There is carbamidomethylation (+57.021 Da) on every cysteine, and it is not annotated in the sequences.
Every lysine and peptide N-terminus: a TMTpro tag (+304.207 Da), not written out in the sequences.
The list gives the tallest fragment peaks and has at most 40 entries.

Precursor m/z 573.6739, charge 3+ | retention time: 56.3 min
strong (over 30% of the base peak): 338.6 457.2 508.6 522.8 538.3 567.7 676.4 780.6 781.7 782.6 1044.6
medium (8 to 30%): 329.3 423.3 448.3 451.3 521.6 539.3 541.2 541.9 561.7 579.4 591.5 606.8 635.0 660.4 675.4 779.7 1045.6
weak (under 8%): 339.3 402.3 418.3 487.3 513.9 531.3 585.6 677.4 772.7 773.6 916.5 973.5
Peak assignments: y1 at 451.3, y2 at 538.3, y3 at 675.4, y5^2+ at 402.3, b1 at 418.3, b2 at 531.3, b3 at 660.4, b5^2+ at 423.3, b6 at 916.5, b7 at 973.5, b7^2+ at 487.3, b8 at 1044.6, b8^2+ at 522.8, b9^2+ at 591.5, b10^2+ at 635.0, b8-H2O^2+ at 513.9, precursor-H2O^3+ at 567.7, y2 iso1 at 539.3, b8 iso1 at 1045.6
Putative peptide: LLEQGAGAHSK
ID confidence: 0.99
Error: +1.5 ppm
Share of listed intensity explained: 43%
Bond coverage: 9 of 10
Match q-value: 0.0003
From protein: Hamartin (Tsc1, Q9Z136)
Neutral mass: 1718.000 Da

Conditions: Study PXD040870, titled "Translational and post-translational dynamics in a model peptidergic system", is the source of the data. The biological material was derived from Rattus norvegicus. Sample details: strain: Sprague Dawley; material: supraoptic nucleus (neuronal cell bodies); group: treatments mixed within TMT plex: control and 48 h water deprivation; fraction: 12. Proteins were digested with trypsin. Measured on Orbitrap Fusion Lumos (CID). Low-resolution MS/MS; allow 0.5 m/z on fragment masses.